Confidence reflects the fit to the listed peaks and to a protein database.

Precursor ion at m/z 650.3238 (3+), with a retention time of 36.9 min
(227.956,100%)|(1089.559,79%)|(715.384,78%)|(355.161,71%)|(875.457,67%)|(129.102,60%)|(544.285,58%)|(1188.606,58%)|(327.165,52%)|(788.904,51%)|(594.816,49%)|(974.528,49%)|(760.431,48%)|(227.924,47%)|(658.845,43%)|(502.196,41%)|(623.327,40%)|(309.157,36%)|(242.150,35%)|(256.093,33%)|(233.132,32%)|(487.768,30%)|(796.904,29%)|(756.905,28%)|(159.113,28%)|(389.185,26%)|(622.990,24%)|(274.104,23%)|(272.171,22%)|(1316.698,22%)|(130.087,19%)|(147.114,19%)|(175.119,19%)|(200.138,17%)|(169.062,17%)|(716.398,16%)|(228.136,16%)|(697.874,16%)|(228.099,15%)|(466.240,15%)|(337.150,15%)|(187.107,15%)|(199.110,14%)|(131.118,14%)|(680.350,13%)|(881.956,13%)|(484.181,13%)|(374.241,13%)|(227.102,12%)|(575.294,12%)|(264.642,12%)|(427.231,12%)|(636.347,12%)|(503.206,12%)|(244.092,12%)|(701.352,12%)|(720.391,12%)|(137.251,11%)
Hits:
- EGSVM(+15.99)LQVDVDTERGGLK: 0.90
Elemental formula: C80H137N23O31S; Monoisotopic mass: 1947.9572 Da; Precursor error: -3.9 ppm; Cleavages seen: 13 of 17; Measured neutral mass: 1947.950 Da
Peak annotations: 147.114 [y1] | 159.113 [y3++] | 374.241 [y4] | 760.431 [y7] | 875.457 [y8] | 974.528 [y9] | 487.768 [y9++] | 1089.559 [y10] | 594.816 [y11++] | 658.845 [y12++] | 715.384 [y13++] | 788.904 [y14++] | 881.956 [y16++] | 274.104 [b3] | 129.102 [y1-H2O] | 130.087 [y1-NH3] | 756.905 [y14-CH4SO++] | 169.062 [b2-H2O] | 256.093 [b3-H2O] | 355.161 [b4-H2O] | 502.196 [b5-H2O] | 187.107 [SV internal] | 200.138 [QV-CO internal] | 228.136 [QV internal] | 242.150 [LQ internal] | 389.185 [M(+15.99)LQ internal]

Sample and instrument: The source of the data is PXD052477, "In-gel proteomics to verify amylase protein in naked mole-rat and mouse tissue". Species listed for the study: Mus musculus and Heterocephalus glaber. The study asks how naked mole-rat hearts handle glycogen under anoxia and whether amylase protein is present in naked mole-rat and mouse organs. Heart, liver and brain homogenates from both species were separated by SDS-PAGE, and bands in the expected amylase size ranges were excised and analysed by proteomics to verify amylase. Sample conditions: extract: in-gel tryptic digest. Proteolysis: trypsin. Instrument: Orbitrap Exploris 480 (fragmentation by HCD).